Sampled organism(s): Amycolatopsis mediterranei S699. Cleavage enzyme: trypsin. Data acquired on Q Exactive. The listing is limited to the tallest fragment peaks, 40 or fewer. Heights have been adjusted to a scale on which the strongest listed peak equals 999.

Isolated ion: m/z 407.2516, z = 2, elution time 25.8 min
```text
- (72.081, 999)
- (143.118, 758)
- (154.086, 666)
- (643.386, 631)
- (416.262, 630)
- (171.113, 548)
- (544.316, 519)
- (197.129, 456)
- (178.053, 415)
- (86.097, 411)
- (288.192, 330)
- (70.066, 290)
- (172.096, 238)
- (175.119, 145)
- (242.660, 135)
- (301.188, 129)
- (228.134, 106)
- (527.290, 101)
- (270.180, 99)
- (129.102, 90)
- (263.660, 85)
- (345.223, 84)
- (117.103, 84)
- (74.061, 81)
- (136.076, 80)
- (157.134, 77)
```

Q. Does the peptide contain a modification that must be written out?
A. Negative.

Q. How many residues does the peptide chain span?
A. Peptide length = 8 residues.

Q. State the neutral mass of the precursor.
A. (m/z − 1.00728) × 2 = 812.489 Da.

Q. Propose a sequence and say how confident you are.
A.
- AVVQAVAR (confidence 99%)

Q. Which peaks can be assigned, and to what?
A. 72.081 = imm. V | 143.118 = a2 | 171.113 = b2 | 175.119 = y1 | 228.134 = internal VQ | 270.180 = b3 | 345.223 = y3 | 416.262 = y4 | 527.290 = y5-NH3 | 544.316 = y5 | 643.386 = y6

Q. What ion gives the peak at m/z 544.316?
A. The m/z 544.316 peak is y5, meaning the last 5 residues (QAVAR), charge 1+.

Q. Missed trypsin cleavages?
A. Missed sites: 0.

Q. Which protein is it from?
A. Glutamyl-tRNA synthetase (gltX, A0A9R0NXX6), residues 459 to 466.

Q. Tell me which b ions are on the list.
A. b2 and b3.